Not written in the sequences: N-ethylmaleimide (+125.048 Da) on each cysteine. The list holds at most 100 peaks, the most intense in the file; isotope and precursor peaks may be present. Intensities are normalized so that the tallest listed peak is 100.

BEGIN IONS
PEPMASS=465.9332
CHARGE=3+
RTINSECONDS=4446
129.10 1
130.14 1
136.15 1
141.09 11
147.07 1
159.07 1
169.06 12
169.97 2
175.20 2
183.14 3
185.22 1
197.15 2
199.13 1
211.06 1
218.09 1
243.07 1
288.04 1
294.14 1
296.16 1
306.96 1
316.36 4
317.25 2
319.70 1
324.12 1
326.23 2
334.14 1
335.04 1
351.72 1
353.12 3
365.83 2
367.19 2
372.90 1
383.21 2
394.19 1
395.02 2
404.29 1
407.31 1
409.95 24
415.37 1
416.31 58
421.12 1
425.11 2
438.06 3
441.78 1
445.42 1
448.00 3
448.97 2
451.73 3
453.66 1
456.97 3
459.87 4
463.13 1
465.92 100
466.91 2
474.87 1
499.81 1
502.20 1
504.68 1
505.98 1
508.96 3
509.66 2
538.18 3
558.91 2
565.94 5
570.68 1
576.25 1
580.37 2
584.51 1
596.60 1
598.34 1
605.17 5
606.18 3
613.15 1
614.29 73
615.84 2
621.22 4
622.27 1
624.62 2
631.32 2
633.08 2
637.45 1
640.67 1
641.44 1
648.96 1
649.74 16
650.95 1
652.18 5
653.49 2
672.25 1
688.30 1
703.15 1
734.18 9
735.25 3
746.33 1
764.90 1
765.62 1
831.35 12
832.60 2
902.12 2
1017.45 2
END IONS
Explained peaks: a2+ (141.09), b2+ (169.06), y6++ (383.21), y10+++ (409.95), y3+ (425.11), y7++ (451.73), y4+ (538.18), y9++ (565.94), y10++ (614.29), b6+ (631.32), y11++ (649.74), y5+ (652.18), y8+ (1017.45)
Best candidate: PAPLDHINLHIR [confident]
Monoisotopic mass: 1394.7783 Da
Precursor error: -0.4 ppm
Share of listed intensity explained: 34%
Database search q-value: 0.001
Source protein: Sucrase-isomaltase, intestinal (Mgam2-ps, A0A571BDS5)
Protein positions: 1662-1673
Organism: Mus musculus
Measured neutral mass: 1394.778 Da
Order not shown by the fragments: H10-R12

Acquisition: Protease: trypsin. Acquisition details: instrument Orbitrap Fusion Lumos, fragmentation HCD. The fragment scans are low resolution (about ±0.5 m/z).